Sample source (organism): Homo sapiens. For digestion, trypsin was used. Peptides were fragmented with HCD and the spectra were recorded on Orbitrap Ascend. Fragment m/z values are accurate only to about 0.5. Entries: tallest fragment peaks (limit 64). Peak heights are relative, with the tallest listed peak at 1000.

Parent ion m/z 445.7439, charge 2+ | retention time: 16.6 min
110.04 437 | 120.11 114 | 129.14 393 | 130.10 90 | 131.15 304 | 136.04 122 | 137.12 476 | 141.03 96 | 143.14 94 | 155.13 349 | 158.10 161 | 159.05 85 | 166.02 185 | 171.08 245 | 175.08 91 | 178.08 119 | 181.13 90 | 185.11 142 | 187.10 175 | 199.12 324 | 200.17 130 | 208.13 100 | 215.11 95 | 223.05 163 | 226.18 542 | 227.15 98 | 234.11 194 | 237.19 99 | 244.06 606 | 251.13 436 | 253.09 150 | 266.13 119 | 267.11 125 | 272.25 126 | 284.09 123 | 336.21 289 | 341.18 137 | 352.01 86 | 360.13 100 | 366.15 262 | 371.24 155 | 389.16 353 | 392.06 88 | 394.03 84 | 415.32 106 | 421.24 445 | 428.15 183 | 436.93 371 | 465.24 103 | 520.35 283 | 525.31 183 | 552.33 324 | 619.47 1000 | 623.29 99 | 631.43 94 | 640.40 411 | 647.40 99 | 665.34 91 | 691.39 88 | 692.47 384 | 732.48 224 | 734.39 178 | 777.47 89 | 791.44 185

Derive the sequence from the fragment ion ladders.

For the precursor at m/z 445.7439 in charge state 2+, the neutral mass is 889.473 Da.

y ladder as read from the C-terminus, with water plus a proton (19.018) as the base:
y 155.13: +136.11 = unidentified residues
y 226.18: +71.05 = A
y 341.18: +115.00 = D
y 525.31: +184.13 = possibly A + L/I, or P + S
y 640.40: +115.09 = D
y 777.47: +137.07 = H
Beyond the last y ion, up to the whole peptide (MH+): 113.01 = L/I

In the b series, reading runs from the N-terminus and begins at a proton (1.007):
b2 251.13: +250.12 = possibly H + L/I, or S + Y
b3 366.15: +115.02 = D
b 665.34: +299.19 = possibly L/I + W
From the final b ion to the full peptide (MH+, water subtracted): 207.13 = unidentified residues

So far the sequence reads LHD[gap 184.13]DA[gap 136.11], with masses in place of the unread parts. L is written for L/I.

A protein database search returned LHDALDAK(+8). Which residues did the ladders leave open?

184.13 = AL (calculated 184.121)
136.11 = K(+8) (calculated 136.109)
Whole peptide: calculated 889.475 Da, measured 889.473.

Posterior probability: 99%
Assignments: 110.04 = imm H, 137.12 = y1-18, 155.13 = y1, 208.13 = y2-18, 226.18 = y2, 251.13 = b2, 341.18 = y3, 366.15 = b3, 389.16 = y7(2+), 436.93 = parent-18(2+), 525.31 = y5, 623.29 = y6-17, 640.40 = y6, 647.40 = b6-18, 665.34 = b6, 777.47 = y7